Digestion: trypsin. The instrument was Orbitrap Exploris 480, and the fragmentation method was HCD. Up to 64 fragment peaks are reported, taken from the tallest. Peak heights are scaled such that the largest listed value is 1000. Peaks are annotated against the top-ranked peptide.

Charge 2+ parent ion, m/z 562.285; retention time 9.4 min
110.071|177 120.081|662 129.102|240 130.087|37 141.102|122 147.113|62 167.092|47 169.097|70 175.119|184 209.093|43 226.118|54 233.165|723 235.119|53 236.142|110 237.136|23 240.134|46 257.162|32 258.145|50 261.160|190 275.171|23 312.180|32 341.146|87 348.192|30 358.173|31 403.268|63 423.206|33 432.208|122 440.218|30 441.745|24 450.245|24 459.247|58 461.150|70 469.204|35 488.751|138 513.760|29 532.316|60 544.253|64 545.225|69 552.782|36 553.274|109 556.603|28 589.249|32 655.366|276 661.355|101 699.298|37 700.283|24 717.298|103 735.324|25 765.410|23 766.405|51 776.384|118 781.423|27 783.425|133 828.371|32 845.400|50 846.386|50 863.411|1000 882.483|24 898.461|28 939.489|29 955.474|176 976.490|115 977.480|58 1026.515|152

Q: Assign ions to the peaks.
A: 147.113 (y1) | 275.171 (y2) | 403.268 (y3) | 661.355 (y5) | 776.384 (y6) | 863.411 (y7) | 432.208 (y7++) | 976.490 (y8) | 488.751 (y8++) | 261.160 (b2) | 348.192 (b3) | 129.102 (y1-H2O) | 130.087 (y1-NH3) | 257.162 (y2-H2O) | 258.145 (y2-NH3) | 845.400 (y7-H2O) | 846.386 (y7-NH3) | 423.206 (y7-H2O++) | 233.165 (a2) | 553.274 (precursor-H2O++) | 461.150 (SDEE internal) | 120.081 (imm F)

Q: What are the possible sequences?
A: FLSDEEKQK [99%]

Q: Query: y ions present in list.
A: y1, y2, y3, y5, y6, y7 and y8.

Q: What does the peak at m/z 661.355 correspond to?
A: Ion: y5. m/z: 661.355. Corresponds to the last 5 residues (EEKQK), charge 1+.